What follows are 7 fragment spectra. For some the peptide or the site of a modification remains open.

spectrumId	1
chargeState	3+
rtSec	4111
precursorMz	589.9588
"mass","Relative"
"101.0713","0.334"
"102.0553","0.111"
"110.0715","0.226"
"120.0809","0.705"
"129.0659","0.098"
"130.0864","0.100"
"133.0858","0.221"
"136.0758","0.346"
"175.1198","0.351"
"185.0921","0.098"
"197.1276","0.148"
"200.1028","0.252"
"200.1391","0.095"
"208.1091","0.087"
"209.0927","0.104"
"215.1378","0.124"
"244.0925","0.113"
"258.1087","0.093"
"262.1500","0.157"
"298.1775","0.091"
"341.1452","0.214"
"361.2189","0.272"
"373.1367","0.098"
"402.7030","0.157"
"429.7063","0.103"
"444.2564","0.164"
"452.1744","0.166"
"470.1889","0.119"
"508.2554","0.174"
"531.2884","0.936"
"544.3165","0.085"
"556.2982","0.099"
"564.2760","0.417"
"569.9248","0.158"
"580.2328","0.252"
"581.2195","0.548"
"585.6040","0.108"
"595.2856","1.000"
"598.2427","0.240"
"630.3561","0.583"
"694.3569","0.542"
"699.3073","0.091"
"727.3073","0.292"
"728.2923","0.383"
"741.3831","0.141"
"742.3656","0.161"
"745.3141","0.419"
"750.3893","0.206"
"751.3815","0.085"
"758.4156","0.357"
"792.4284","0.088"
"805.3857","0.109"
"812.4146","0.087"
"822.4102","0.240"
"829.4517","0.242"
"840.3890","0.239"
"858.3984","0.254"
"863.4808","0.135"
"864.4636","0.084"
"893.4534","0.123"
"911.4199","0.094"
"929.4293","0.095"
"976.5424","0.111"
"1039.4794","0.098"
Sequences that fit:
1. QPDQEFLSQVSM[+15.9949]VSR with an M+1 precursor [very likely]
Marked peaks: 595.2856 [y5]; 531.2884 [y5-CH4SO]; 120.0809 [F immonium]; 630.3561 [y6-CH4SO]; 581.2195 [b5-NH3]; 694.3569 [y6]; 745.3141 [b6]; 728.2923 [b6-NH3]; 758.4156 [y7-CH4SO]; 175.1198 [y1]; 101.0713 [a1]; 727.3073 [b6-H2O]; 361.2189 [y3]; 858.3984 [b7]; 580.2328 [b5-H2O]; 598.2427 [b5]; 822.4102 [y7]; 840.3890 [b7-H2O]; 341.1452 [b3]; 508.2554 [y4]; 452.1744 [b4-NH3]; 444.2564 [y4-CH4SO]; 402.7030 [y7-H2O(2+)]; 262.1500 [y2]; 470.1889 [PDQE internal]; 244.0925 [DQ internal]; 102.0553 [E immonium]; 805.3857 [y7-NH3]; 209.0927 [b2-NH3]; 373.1367 [DQE internal]; 258.1087 [QE internal]; 208.1091 [b2-H2O]

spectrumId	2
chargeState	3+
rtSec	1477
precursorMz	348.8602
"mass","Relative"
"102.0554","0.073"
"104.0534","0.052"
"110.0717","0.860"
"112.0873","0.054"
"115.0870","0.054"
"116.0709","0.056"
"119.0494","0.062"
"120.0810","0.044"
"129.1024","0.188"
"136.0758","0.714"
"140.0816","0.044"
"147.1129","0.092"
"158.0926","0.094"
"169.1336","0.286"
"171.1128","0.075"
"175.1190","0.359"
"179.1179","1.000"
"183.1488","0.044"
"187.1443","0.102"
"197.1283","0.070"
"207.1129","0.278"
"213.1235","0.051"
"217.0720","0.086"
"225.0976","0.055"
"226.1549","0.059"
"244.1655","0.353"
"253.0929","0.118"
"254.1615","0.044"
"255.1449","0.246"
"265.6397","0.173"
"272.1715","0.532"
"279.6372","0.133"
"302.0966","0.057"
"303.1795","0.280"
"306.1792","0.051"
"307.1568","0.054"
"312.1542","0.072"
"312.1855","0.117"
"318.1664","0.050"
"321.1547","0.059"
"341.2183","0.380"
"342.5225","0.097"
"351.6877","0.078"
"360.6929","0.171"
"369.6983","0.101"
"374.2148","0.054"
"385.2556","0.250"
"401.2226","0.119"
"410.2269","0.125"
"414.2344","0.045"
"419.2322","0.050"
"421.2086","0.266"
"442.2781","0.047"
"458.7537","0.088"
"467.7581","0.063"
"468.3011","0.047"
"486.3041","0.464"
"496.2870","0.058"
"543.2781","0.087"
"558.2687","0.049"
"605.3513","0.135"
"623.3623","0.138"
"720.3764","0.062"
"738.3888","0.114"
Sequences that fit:
1. RSANETLPR with an M+1 precursor [near certain]
Marked peaks: 272.1715 [y2]; 486.3041 [y4]; 175.1190 [y1]; 385.2556 [y3]; 255.1449 [y2-NH3]; 279.6372 [b5(2+)]; 342.5225 [precursor-H2O(3+)]; 158.0926 [b3(2+)]; 102.0554 [E immonium]; 321.1547 [b6-H2O(2+)]; 112.0873 [R-NH3 immonium]; 558.2687 [b5]; 254.1615 [y2-H2O]

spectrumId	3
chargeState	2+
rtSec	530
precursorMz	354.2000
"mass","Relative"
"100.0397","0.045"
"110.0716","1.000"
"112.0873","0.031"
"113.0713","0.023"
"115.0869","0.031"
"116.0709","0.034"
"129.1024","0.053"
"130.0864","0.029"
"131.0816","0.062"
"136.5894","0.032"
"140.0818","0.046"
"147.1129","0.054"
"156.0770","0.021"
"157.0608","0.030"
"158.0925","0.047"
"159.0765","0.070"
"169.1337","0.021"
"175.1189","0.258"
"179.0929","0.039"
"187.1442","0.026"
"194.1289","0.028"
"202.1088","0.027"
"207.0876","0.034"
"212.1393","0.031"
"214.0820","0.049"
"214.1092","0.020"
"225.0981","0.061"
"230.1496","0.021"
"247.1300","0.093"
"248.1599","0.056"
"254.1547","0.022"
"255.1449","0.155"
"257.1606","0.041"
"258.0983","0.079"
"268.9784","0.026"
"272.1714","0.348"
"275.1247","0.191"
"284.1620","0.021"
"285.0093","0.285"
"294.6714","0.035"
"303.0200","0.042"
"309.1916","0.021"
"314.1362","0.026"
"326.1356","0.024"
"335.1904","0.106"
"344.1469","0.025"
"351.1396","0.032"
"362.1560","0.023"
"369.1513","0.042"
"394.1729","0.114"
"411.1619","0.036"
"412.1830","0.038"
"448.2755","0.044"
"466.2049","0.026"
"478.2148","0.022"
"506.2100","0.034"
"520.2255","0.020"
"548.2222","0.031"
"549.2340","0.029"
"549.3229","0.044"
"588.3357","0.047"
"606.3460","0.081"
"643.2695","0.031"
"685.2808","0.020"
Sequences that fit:
1. TGTLSTK [very likely]
Marked peaks: 335.1904 [y3]; 606.3460 [y6]; 159.0765 [b2]; 131.0816 [a2]; 248.1599 [y2]; 147.1129 [y1]; 129.1024 [y1-H2O]; 588.3357 [y6-H2O]; 448.2755 [y4]; 549.3229 [y5]; 294.6714 [y6-H2O(2+)]; 130.0864 [y1-NH3]; 230.1496 [y2-H2O]

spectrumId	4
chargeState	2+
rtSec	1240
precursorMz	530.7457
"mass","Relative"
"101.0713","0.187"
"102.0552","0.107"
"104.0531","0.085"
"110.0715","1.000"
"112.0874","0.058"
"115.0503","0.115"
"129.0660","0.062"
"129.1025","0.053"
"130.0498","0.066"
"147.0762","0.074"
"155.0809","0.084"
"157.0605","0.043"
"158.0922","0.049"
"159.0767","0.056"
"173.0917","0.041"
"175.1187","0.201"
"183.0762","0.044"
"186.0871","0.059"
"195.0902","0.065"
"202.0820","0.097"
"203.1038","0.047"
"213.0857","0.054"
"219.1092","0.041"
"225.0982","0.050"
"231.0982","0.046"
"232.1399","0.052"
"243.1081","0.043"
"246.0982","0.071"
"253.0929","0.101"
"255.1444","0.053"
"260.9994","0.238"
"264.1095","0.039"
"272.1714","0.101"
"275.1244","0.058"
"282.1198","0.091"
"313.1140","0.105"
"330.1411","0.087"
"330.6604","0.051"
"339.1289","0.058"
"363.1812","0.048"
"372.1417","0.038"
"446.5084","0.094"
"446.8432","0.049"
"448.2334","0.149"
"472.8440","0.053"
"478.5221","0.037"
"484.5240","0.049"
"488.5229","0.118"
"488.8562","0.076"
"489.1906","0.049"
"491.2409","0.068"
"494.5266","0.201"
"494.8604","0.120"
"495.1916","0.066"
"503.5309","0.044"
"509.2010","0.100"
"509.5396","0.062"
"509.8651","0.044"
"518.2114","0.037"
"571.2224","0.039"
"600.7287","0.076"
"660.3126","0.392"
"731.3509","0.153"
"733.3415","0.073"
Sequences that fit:
1. SNQAPDMAAR [near certain]
Marked peaks: 660.3126 [y6]; 175.1187 [y1]; 101.0713 [Q immonium]; 731.3509 [y7]; 448.2334 [y4]; 313.1140 [b3-NH3]; 202.0820 [b2]; 330.1411 [b3]; 104.0531 [M immonium]; 112.0874 [R-NH3 immonium]; 330.6604 [y6(2+)]; 158.0922 [y1-NH3]

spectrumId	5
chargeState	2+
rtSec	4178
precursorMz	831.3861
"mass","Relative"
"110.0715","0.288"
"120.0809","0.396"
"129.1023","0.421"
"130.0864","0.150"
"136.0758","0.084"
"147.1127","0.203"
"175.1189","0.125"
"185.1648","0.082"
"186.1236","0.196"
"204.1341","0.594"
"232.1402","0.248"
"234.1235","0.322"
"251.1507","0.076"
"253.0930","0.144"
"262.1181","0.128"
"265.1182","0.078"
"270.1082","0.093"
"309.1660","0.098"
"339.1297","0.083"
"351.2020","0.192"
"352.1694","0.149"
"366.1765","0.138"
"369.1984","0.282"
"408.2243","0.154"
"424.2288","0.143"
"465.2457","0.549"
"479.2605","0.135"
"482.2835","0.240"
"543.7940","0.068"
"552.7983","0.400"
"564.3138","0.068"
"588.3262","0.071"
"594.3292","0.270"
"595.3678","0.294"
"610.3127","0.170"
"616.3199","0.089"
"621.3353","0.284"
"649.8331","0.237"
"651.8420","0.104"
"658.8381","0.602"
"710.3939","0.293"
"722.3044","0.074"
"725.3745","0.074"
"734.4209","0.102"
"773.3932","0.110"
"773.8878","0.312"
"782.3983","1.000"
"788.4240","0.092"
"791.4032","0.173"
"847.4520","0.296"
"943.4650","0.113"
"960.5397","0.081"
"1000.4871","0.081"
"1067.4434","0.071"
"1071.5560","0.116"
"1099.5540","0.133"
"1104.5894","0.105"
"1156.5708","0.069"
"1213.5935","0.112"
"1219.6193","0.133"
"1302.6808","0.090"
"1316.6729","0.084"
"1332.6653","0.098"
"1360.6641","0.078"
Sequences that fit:
1. NFDES[+79.9663]RVLGVGGFGK [very likely]
Marked peaks: 782.3983 [precursor-H3PO4(2+)]; 204.1341 [y2]; 465.2457 [y5]; 129.1023 [y1-H2O]; 120.0809 [F immonium]; 234.1235 [a2]; 621.3353 [y7]; 594.3292 [y12-H3PO4(2+)]; 147.1127 [y1]; 186.1236 [y2-H2O]; 351.2020 [y3]; 408.2243 [y4]; 130.0864 [y1-NH3]; 1099.5540 [b10-H3PO4]; 262.1181 [b2]; 943.4650 [b8-H3PO4]; 1213.5935 [b12-H3PO4]; 651.8420 [y13-H3PO4(2+)]; 734.4209 [y8]; 1302.6808 [y13-H3PO4]; 1000.4871 [b9-H3PO4]; 1360.6641 [b13-H3PO4]; 725.3745 [y14-H3PO4(2+)]; 564.3138 [y6]

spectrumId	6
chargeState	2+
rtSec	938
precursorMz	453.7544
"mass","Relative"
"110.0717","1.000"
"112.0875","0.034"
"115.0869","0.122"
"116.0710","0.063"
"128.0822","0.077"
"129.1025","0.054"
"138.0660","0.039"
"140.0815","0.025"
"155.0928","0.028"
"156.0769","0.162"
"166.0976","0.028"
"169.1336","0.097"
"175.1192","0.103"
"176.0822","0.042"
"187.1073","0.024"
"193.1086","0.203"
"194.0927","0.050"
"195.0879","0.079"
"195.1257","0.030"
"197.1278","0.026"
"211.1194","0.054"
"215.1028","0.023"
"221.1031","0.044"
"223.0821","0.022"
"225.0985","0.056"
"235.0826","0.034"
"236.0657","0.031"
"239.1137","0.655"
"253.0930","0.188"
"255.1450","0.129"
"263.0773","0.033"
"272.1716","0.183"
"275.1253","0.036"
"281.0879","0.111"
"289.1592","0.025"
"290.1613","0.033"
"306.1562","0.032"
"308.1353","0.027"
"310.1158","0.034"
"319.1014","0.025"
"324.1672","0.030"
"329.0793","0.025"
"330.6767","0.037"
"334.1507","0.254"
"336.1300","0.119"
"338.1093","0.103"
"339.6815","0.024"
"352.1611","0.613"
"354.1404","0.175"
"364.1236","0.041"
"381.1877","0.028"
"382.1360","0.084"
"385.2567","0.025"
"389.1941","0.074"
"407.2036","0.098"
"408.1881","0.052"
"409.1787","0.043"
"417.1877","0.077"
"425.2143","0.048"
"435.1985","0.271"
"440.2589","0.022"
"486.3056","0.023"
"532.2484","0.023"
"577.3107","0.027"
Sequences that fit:
1. KPVDHTLP [long shot]
Marked peaks: 110.0717 [H immonium]; 116.0710 [y1]; 330.6767 [b6-H2O(2+)]; 577.3107 [b5]; 289.1592 [b5(2+)]; 339.6815 [b6(2+)]

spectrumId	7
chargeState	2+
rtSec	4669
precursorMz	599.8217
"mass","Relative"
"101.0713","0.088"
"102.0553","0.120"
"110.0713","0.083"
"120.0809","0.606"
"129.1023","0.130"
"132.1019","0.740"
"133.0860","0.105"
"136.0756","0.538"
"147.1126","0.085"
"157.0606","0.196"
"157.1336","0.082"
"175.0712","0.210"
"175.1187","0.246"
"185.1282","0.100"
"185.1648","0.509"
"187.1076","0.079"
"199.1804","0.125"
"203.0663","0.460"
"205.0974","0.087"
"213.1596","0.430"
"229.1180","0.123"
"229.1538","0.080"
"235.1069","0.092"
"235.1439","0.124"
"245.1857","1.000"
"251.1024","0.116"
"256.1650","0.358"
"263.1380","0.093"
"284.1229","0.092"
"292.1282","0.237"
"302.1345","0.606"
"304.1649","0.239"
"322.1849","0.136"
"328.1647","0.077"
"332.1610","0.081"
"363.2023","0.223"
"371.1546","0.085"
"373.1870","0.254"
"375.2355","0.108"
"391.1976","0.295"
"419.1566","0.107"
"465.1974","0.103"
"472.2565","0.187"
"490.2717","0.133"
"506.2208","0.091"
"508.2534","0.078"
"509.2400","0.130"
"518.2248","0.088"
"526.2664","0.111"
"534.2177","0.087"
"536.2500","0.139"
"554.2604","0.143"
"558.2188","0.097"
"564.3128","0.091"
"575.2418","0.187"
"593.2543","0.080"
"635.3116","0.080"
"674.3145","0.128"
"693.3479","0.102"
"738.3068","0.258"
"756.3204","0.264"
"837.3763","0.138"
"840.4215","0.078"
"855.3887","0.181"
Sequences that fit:
1. SDVYSFGVVLL [very likely]
Marked peaks: 245.1857 [y2]; 132.1019 [y1]; 120.0809 [F immonium]; 302.1345 [b3]; 136.0756 [Y immonium]; 185.1648 [VL-CO internal]; 203.0663 [b2]; 213.1596 [VL internal]; 256.1650 [GVV internal]; 391.1976 [SFGV internal]; 756.3204 [b7]; 738.3068 [b7-H2O]; 304.1649 [FGV internal]; 292.1282 [SFG internal]; 175.0712 [a2]; 855.3887 [b8]; 837.3763 [b8-H2O]; 235.1439 [VY-CO internal]; 251.1024 [YS internal]; 465.1974 [b4]; 263.1380 [VY internal]; 284.1229 [b3-H2O]; 235.1069 [SF internal]; 534.2177 [b5-H2O]; 205.0974 [FG internal]

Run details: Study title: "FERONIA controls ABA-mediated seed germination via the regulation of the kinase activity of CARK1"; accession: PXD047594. Species of origin: Arabidopsis thaliana. The study asks how the receptor-like kinase FERONIA controls ABA-mediated seed germination through the cytoplasmic kinase CARK1. The single deposited run is an LC-MS/MS analysis of CARK1 protein pulled down by immunoprecipitation, used to map the residues that FER phosphorylates. Sample details: material: immunoprecipitated protein; extract: immunoprecipitation, tryptic digest. The digest was prepared with trypsin. The fragmentation method was HCD, and the measurements were made on Q Exactive HF.